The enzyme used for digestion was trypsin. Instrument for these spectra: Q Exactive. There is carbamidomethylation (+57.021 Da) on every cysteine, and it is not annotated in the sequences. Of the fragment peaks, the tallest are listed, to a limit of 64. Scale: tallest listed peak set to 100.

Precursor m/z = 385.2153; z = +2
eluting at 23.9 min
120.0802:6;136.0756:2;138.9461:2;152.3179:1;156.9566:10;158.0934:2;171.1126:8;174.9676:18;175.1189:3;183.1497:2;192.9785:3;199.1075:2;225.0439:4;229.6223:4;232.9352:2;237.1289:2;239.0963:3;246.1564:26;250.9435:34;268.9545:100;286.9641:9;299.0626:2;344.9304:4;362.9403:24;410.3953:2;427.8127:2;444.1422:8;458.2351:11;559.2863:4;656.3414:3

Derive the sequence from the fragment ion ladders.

For the precursor at m/z 385.2153 in charge state 2+, the neutral mass is 768.416 Da.

y series, read from the C-terminus, starting from water plus a proton (19.018):
y1 175.1189: +156.1011 = R
y2 246.1564: +71.0375 = A
y4 458.2351: +212.0787 = a mass that would fit D + P
y5 559.2863: +101.0512 = T
y6 656.3414: +97.0551 = P
Interval from the last y ion to the full peptide (MH+): 113.08 = L/I

Together the steps give LPT<gap 212.0787>AR, with each open stretch written as its mass. Mass does not tell L from I, so L stands for either.

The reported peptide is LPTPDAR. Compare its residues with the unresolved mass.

- PD: calculated 212.080, observed 212.0787
Peptide mass: 768.413 Da (calculated).

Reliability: almost certain, 99%
Fragment assignments: y1 at 175.1189, y2 at 246.1564, y4 at 458.2351, y4^2 at 229.6223, y5 at 559.2863, y6 at 656.3414, y1-17 at 158.0934, a2 at 183.1497